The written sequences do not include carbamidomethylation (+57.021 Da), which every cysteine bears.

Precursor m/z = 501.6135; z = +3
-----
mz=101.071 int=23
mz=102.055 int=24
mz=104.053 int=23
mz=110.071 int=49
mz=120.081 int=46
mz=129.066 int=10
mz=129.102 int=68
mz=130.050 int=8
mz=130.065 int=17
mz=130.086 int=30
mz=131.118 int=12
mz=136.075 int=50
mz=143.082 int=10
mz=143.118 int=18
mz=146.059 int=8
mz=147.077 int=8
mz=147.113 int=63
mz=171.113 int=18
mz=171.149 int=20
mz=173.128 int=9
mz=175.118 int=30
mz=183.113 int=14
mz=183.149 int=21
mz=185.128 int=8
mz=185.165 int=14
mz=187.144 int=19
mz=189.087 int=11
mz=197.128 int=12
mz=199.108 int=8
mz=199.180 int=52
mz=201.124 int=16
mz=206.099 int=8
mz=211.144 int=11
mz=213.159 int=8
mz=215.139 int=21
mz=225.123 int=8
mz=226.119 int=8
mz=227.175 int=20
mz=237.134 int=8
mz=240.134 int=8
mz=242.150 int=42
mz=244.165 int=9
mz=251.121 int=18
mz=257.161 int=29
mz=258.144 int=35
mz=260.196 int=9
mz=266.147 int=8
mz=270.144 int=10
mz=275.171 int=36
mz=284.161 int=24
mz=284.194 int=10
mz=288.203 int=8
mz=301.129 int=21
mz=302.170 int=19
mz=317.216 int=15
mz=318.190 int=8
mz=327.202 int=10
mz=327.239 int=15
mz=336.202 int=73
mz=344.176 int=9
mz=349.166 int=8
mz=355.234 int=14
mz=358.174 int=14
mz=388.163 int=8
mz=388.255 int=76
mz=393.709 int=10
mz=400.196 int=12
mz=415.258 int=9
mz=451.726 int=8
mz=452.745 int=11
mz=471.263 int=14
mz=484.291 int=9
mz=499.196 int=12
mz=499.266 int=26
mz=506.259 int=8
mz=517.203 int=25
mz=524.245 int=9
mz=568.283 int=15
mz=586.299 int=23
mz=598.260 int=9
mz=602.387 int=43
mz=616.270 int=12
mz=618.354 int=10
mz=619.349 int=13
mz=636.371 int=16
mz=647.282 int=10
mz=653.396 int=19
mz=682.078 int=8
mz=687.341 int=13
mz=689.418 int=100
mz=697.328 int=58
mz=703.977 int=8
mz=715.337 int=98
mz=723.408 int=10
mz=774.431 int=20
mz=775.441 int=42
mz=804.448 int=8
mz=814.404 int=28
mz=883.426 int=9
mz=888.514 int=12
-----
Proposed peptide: VVHYSEVSTILQK
Match probability: 99%
Also possible: none found
Modified residues: none | Formula: C68H111N17O21 | Calculated mass: 1501.8140 Da | Matched intensity: 64% | Bond coverage: 9 of 12 | Neutral mass: 1501.819 Da | Order taken from the database: V1-H3, T9-I10
Fragment matches:
689.42  y6
715.34  b6
388.26  y3
336.20  b3
129.10  y1-H2O
147.11  y1
697.33  b6-H2O
199.18  int(IL-CO)
136.08  Imm-Y
110.07  Imm-H
602.39  y5
242.15  int(LQ)
275.17  y2
258.14  y2-NH3
130.09  y1-NH3
257.16  y2-H2O
814.40  b7
499.27  b4
517.20  int(HYSE)
284.16  int(STI-H2O)
102.06  Imm-E
101.07  Imm-Q
586.30  b5
215.14  int(TI)
301.13  int(HY)
171.15  a2
227.18  int(IL)
187.14  int(TI-CO)
302.17  int(STI)
568.28  b5-H2O
355.23  int(ILQ)
358.17  b6 2+
687.34  a6
197.13  int(TI-H2O)
400.20  int(VHY)
189.09  int(ST)
883.43  b8-H2O
318.19  b3-H2O
237.13  int(VH)
349.17  b6-H2O 2+
388.16  int(HYS)

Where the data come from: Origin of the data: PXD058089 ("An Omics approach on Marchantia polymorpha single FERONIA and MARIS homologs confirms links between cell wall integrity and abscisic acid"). Sample species: Marchantia polymorpha. Sample details: run type: fraction series; material: thallus with rhizoids; pooled conditions: Tak-1, Tak-2, Mpfer-1, Mpmri-1; extract: strong cation exchange fractionation; fraction: SCX fraction 8. Enzyme: trypsin. Mass spectrometer: Q Exactive Plus. Fragmentation method: HCD.